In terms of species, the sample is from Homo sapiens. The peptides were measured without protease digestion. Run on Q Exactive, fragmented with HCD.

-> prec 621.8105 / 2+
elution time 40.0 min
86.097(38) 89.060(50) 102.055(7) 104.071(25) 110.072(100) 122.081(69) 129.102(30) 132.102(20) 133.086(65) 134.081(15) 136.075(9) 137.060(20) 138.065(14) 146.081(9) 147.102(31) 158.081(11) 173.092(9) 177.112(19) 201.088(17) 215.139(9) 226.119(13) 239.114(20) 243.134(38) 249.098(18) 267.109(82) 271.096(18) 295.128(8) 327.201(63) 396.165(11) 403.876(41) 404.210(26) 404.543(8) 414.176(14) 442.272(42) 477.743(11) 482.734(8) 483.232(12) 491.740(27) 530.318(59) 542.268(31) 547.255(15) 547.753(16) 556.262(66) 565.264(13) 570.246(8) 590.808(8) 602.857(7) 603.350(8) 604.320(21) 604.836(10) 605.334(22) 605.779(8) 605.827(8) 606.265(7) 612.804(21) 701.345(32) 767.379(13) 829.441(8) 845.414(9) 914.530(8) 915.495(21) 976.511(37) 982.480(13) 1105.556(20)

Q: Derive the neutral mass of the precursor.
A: 1241.606 Da, calculated as (m/z − 1.00728) × 2.

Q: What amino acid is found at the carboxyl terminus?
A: Leucine or isoleucine, symbol L/I.

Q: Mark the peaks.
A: 86.097 [Imm-L/I] | 102.055 [Imm-E] | 110.072 [Imm-H] | 132.102 [y1] | 173.092 [int(AE-CO)] | 201.088 [int(AE)] | 226.119 [int(PQ)] | 239.114 [a2] | 243.134 [y2-H2O] | 249.098 [b2-H2O] | 267.109 [b2] | 396.165 [b3-H2O] | 414.176 [b3] | 482.734 [b9-H2O++] | 483.232 [b9-NH3++] | 491.740 [b9++] | 542.268 [b4] | 547.255 [b10-H2O++] | 547.753 [b10-NH3++] | 556.262 [b10++] | 612.804 [prec-H2O++] | 701.345 [y7] | 767.379 [b6] | 829.441 [y8] | 976.511 [y9] | 982.480 [b9] | 1105.556 [y10]

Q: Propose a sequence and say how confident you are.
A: HEFKPQSGAEI [99%]